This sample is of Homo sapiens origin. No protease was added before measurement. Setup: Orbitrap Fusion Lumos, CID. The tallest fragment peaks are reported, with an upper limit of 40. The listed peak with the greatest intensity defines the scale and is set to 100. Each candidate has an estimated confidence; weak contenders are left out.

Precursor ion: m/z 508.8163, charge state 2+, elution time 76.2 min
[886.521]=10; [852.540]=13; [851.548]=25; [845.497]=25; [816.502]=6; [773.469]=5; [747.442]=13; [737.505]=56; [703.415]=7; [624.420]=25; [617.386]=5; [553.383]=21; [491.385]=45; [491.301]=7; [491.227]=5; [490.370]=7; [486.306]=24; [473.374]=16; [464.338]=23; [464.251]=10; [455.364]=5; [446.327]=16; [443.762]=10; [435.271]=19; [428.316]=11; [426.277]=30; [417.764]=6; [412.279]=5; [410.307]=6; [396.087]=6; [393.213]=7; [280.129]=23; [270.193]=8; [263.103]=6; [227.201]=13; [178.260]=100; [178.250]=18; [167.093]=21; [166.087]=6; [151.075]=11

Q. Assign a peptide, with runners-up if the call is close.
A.
#1 IRLGLALNF 99%

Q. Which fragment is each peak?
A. 166.087 is y1, 280.129 is y2, 393.213 is y3, 464.251 is y4, 747.442 is y7, 270.193 is b2, 553.383 is b5, 624.420 is b6, 737.505 is b7, 851.548 is b8, 426.277 is b8^2, 263.103 is y2-NH3, 886.521 is y8-NH3, 443.762 is y8-NH3^2, 417.764 is b8-NH3^2

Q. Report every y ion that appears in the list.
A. y1, y2, y3, y4 and y7.